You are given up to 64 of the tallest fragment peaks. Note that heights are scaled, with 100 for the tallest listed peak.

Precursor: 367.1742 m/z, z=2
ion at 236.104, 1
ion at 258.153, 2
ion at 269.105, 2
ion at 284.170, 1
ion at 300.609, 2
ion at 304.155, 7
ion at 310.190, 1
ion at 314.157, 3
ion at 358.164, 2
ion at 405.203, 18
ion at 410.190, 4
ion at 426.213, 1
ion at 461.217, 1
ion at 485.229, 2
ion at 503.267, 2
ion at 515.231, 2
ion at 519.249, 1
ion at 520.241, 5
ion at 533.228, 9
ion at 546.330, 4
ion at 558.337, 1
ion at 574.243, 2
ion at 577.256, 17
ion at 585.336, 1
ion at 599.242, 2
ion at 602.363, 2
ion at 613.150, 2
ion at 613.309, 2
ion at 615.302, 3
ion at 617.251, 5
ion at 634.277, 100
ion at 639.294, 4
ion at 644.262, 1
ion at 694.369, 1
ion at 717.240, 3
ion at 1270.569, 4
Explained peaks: 634.277 y6, 405.203 y3, 577.256 y5, 617.251 y6-NH3, 520.241 y4, 258.153 y2-H2O
Call: VGGDERT
Match probability: 0.99
Modified residues: none | Chemical formula: C28H48N10O13 | Monoisotopic mass: 732.3402 Da | Matched intensity: 67% | Backbone bonds with an ion: 4 of 6 | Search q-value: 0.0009 | Precursor neutral mass: 732.334 Da | Residues whose order the peaks leave open: E5-T7

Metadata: Sample organism: Sus scrofa domesticus. Sample conditions: material: wound fluid from dressing; time: 24 hours post infection (day 1); extract: endogenous peptides (30 kDa filtrate). Enzyme used for proteolysis: trypsin. Acquired on timsTOF HT.